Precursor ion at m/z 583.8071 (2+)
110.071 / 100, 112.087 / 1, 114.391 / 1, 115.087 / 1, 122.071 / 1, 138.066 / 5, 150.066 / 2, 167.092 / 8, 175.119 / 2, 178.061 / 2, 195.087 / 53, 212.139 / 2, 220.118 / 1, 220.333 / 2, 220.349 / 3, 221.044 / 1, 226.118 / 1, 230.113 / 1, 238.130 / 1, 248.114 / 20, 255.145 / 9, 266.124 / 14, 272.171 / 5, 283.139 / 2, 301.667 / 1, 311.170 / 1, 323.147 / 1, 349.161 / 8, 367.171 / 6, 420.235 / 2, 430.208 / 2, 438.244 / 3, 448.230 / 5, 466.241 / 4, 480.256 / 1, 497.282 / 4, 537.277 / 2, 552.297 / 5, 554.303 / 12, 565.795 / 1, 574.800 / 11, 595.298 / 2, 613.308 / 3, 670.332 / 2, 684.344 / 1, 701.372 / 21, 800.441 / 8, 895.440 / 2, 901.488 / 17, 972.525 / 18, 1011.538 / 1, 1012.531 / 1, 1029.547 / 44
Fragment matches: 175.119 y1 +R; 272.171 y2 +P; 497.282 y4 +PQ; 554.303 y5 +G; 701.372 y6 +F; 800.441 y7 +V; 901.488 y8 +T; 972.525 y9 +A; 1029.547 y10 +G; 195.087 b2 +HG; 266.124 b3 +A; 367.171 b4 +T; 466.241 b5 +V; 613.308 b6 +F; 670.332 b7 +G; 895.440 b9 +PQ; 255.145 y2-17; 480.256 y4-17; 537.277 y5-17; 684.344 y6-17; 1011.538 y10-18; 248.114 b3-18; 349.161 b4-18; 595.298 b6-18; 167.092 a2; 238.130 a3; 438.244 a5; 574.800 precursor-18^2; 226.118 internal PQ; 230.113 internal GAT; 283.139 internal GPQ; 430.208 internal FGPQ; 110.071 imm(H); 112.087 imm(R-17)
Candidates, best first:
#1 HGATVFGPQPR: near certain, 99%
Modified residues: none
Precursor mass error: +0.3 ppm
Cleavages seen: 9 of 10
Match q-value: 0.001
Order not shown by the fragments: P8-Q9

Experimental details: Sample origin: Oceanidesulfovibrio marinus. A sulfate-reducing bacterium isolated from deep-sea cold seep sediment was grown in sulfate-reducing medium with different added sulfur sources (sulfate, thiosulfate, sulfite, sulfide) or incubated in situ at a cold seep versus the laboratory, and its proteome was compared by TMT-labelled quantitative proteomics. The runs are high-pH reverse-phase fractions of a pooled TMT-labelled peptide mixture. Proteins were digested with trypsin. The instrument was Q Exactive Plus, and the fragmentation method was HCD.